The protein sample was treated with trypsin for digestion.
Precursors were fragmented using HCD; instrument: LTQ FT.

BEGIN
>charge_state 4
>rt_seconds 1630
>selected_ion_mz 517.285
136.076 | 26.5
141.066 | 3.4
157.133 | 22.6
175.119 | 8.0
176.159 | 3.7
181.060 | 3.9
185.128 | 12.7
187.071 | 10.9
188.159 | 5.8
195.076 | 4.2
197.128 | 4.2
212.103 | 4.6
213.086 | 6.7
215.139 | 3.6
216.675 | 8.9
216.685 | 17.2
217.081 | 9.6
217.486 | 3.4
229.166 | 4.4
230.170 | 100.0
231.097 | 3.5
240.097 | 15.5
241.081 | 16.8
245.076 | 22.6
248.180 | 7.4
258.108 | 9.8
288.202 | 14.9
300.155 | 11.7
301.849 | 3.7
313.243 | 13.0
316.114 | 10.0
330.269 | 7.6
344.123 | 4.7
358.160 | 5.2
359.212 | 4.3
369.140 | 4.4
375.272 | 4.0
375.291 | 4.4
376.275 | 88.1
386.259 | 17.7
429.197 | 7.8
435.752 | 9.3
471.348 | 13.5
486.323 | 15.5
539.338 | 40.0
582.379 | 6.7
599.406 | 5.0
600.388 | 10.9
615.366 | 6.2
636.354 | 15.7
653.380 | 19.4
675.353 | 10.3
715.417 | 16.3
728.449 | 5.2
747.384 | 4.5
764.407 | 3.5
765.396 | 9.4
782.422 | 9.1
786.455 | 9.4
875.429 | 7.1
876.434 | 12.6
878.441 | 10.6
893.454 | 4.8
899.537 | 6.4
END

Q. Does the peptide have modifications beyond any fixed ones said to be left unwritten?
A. Yes, as follows: a TMT 6/10/11-plex tag on K6 and a TMT 6/10/11-plex tag on K13.

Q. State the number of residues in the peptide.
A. Its length is 13 residues.

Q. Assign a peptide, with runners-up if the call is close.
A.
- LADELK(tmt)QEQENYK(tmt), confident

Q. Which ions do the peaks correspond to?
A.
mz,ion
136.076,immonium Y
157.133,a2
185.128,b2
230.170,intact tag
300.155,b3
316.114,internal-ADE
358.160,internal-DEL
376.275,y1
429.197,b4
539.338,y2
582.379,internal-ELK(tmt)-H2O
599.406,internal-LK(tmt)Q
600.388,internal-ELK(tmt)
615.366,internal-K(tmt)QE
636.354,y3-NH3
653.380,y3
715.417,internal-DELK(tmt)
728.449,internal-ELK(tmt)Q
764.407,y4-H2O
765.396,y4-NH3
782.422,y4
893.454,y5-NH3
899.537,b6

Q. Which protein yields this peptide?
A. Paramyosin (A0A286QYA2), residues 688 to 700.